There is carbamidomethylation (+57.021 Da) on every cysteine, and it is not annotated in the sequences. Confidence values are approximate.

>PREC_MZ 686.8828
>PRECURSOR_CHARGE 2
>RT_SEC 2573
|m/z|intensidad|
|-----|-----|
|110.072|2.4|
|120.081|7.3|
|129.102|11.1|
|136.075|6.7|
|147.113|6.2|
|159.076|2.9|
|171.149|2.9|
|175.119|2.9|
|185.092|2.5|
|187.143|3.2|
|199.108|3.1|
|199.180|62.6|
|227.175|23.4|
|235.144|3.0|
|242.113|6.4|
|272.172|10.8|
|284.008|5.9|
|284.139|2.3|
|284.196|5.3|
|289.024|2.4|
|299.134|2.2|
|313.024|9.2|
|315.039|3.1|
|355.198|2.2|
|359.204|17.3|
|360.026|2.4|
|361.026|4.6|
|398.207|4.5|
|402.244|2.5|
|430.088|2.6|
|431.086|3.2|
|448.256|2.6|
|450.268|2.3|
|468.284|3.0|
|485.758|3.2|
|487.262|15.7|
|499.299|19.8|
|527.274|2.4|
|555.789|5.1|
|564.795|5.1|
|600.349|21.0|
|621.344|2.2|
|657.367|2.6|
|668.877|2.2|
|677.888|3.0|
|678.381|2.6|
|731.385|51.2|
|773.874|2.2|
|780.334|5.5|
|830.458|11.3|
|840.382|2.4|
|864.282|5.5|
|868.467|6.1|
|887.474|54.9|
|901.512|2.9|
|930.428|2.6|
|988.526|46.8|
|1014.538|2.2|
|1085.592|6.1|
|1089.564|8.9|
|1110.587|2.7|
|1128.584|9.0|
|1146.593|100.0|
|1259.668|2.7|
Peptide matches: {"LIGTTGVMLQSPR": "confident, 99%"}
Modified residues: none
Elemental formula: C59H105N17O18S
Monoisotopic mass: 1371.7544 Da
Species: Homo sapiens
Observed mass: 1371.751 Da
Peaks accounted for:
ion	m/z
int. GT	159.076
y1	175.119
int. SP	185.092
a2	199.180
b2	227.175
y2	272.172
b3	284.196
y3	359.204
b5-H2O	468.284
y9-H2O 2+	485.758
y4	487.262
y11-H2O 2+	564.795
y5	600.349
y12-H2O 2+	621.344
precursor-H2O 2+	677.888
y6	731.385
y7	830.458
y8	887.474
y9	988.526
y10	1089.564
y11-H2O	1128.584
y11	1146.593
y12	1259.668

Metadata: Taxonomy: Homo sapiens. Which fragmentation method? HCD.